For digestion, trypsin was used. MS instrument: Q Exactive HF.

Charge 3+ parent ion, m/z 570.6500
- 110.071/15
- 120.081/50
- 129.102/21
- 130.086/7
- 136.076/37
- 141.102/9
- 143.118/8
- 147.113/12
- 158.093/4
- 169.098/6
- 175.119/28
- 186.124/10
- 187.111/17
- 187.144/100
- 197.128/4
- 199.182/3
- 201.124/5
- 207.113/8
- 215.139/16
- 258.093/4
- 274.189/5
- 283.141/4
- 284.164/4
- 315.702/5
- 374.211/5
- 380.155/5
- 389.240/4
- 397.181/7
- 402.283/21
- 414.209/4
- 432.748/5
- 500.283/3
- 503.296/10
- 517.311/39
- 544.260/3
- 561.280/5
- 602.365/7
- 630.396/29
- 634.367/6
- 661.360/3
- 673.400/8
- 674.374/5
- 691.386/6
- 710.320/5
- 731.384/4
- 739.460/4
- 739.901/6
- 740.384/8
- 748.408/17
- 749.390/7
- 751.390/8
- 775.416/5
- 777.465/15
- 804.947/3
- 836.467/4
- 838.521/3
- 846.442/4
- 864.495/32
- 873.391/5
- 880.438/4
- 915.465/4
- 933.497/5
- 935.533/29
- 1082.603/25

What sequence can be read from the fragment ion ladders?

Precursor m/z 570.6500 at 3+ works out to 1708.928 Da neutral mass.

y ions, from the C-terminus, starting at water plus a proton (19.018):
y1 175.119: +156.101 = R
y2 274.189: +99.070 = V
y3 402.283: +128.094 = K
y4 517.311: +115.028 = D
y5 630.396: +113.085 = L/I
y6 777.465: +147.069 = F
y7 864.495: +87.030 = S
y8 935.533: +71.038 = A
y9 1082.603: +147.070 = F
Last y ion to whole peptide (MH+): 627.33 = a stretch that the mass alone does not identify

From the N-terminus, the b series, with one proton (1.007) as its origin:
b2 215.139: +214.132 = a gap that could be L/I + T
b(n) 775.416: +560.277 = a stretch that the mass alone does not identify
b(n) 846.442: +71.026 = A

Given the precursor mass, the b ion at 215.139 and the y ion at 1082.603 break bonds that are 413.20 apart: a stretch that the mass alone does not identify

Together the steps give <214.132><413.20>FASFLDKVR, with each open stretch written as its mass. L is written for L/I.

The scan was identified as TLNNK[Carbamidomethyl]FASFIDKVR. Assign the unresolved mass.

TL weighs 214.132, for the gap of 214.132.
NNK[Carbamidomethyl] weighs 413.202, for the gap of 413.20.
Peptide mass: 1708.926 Da (calculated).

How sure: 0.90
What each peak is: 175.12 [y1], 274.19 [y2], 402.28 [y3], 517.31 [y4], 630.40 [y5], 315.70 [y5 2+], 777.47 [y6], 389.24 [y6 2+], 864.50 [y7], 432.75 [y7 2+], 935.53 [y8], 1082.60 [y9], 634.37 [y10 2+], 691.39 [y11 2+], 748.41 [y12 2+], 804.95 [y13 2+], 215.14 [b2], 775.42 [b6], 846.44 [b7], 158.09 [y1-NH3], 500.28 [y4-NH3], 739.90 [y12-NH3 2+], 197.13 [b2-H2O], 915.47 [b8-H2O], 187.14 [a2], 414.21 [internal-NNK[Carbamidomethyl]], 561.28 [internal-NNK[Carbamidomethyl]F], 120.08 [imm(F)]